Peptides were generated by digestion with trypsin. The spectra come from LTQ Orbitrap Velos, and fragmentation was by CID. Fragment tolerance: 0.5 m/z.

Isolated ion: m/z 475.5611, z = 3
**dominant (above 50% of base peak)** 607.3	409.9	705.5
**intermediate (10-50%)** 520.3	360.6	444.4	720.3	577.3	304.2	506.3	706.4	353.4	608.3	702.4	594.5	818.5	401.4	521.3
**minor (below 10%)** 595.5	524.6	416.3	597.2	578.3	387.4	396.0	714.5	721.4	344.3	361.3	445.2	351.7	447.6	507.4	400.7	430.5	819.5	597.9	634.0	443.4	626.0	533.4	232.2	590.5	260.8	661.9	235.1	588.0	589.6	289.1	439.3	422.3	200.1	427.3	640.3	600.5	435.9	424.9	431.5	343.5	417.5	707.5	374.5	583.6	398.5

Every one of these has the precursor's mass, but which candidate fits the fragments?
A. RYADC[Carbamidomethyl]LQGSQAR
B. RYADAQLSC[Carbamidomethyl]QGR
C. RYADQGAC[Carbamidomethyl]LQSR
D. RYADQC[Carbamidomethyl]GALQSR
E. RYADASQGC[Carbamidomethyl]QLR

It's B: RYADAQLSC[Carbamidomethyl]QGR.

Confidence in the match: 99%
Annotation: 232.2 -> y2 | 304.2 -> y5^2 | 353.4 -> b6^2 | 360.6 -> y6^2 | 409.9 -> b7^2 | 424.9 -> y7^2 | 444.4 -> b8-H2O^2 | 506.3 -> b4 | 507.4 -> b4 iso1 | 520.3 -> y4 | 521.3 -> y4 iso1 | 533.4 -> b9^2 | 577.3 -> b5 | 578.3 -> b5 iso1 | 607.3 -> y5 | 608.3 -> y5 iso1 | 702.4 -> y6-H2O | 705.5 -> b6 | 706.4 -> b6 iso1 | 720.3 -> y6 | 721.4 -> y6 iso1 | 818.5 -> b7 | 819.5 -> b7 iso1